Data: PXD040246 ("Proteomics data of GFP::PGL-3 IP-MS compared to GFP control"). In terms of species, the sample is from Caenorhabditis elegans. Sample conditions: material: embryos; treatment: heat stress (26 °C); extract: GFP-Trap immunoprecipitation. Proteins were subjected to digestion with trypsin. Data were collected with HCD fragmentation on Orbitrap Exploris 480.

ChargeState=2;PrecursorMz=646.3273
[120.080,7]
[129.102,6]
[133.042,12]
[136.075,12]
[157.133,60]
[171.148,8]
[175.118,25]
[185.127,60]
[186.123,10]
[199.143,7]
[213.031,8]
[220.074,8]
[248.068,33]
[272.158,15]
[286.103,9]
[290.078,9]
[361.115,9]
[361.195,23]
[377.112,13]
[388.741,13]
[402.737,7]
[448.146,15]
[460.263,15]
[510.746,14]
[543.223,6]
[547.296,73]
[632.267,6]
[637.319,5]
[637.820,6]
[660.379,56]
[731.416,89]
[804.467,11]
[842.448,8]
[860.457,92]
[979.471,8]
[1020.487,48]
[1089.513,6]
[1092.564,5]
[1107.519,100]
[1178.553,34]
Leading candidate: LASC(cam)EALSVWR
Estimated probability: 0.99
Alternatives: none found
Mods: carbamidomethylation on C4; Share of listed intensity explained: 88%; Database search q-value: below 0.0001; Organism: Caenorhabditis elegans
What each peak is:
133.042 → imm(C(cam))
157.133 → a2
175.118 → y1
185.127 → b2
220.074 → int. SC(cam)-CO
248.068 → int. SC(cam)
272.158 → b3
290.078 → int. C(cam)E
361.115 → int. C(cam)EA
361.195 → y2
377.112 → int. SC(cam)E
448.146 → int. ASC(cam)E
460.263 → y3
510.746 → y8++
543.223 → b5-H2O
547.296 → y4
632.267 → b6
637.319 → precursor-H2O++
637.820 → precursor-H2O++ 13C
660.379 → y5
731.416 → y6
842.448 → y7-H2O
860.457 → y7
1020.487 → y8
1089.513 → y9-H2O
1107.519 → y9
1178.553 → y10